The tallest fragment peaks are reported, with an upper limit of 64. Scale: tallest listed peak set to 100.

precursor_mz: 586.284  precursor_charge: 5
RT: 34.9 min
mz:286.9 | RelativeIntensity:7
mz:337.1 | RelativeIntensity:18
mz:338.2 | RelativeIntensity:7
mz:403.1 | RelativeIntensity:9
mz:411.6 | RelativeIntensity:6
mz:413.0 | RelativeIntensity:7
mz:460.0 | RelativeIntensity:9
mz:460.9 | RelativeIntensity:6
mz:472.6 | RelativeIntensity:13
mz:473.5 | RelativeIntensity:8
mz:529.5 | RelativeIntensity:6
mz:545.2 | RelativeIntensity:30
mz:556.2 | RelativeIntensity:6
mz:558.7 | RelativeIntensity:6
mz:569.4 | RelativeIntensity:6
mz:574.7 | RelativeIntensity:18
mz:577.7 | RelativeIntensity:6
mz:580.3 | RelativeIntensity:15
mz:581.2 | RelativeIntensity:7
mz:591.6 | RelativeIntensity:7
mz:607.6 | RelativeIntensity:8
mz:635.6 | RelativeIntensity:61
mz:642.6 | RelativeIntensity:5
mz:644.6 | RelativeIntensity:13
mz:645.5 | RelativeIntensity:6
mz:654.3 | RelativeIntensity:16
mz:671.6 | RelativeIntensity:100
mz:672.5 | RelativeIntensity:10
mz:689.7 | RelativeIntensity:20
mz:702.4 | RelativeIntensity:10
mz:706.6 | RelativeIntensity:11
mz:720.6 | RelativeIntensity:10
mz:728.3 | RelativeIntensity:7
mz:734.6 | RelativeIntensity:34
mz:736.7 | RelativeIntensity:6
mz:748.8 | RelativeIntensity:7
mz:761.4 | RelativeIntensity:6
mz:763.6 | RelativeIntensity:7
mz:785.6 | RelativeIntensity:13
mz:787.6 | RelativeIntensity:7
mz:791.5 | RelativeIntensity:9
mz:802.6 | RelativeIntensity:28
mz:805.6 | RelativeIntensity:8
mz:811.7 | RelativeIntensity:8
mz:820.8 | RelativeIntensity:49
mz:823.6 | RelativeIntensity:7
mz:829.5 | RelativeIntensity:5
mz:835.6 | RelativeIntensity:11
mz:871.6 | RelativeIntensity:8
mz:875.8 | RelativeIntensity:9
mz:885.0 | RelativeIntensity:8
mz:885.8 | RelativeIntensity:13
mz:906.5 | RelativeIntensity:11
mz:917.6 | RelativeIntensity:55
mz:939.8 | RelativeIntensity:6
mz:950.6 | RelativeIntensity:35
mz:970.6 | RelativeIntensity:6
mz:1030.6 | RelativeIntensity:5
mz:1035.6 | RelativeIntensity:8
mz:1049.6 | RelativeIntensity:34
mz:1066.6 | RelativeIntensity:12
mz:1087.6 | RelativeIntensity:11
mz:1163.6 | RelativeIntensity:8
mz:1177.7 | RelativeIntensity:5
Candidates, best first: unknown
Precursor neutral mass: 2926.384 Da

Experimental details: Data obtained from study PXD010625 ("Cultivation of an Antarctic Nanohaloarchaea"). Recorded for this sample: run type: fraction series; organism: Candidatus Nanohaloarchaeum antarcticus with Halorubrum lacusprofundi (enrichment co-culture); material: cells (whole cell protein extract); extract: SDS-PAGE gel slice, in-gel trypsin digest; fraction: gel slice below 52 kDa. The digest was prepared with trypsin. Data acquired on Orbitrap Fusion Lumos. Fragment tolerance: 0.5 m/z.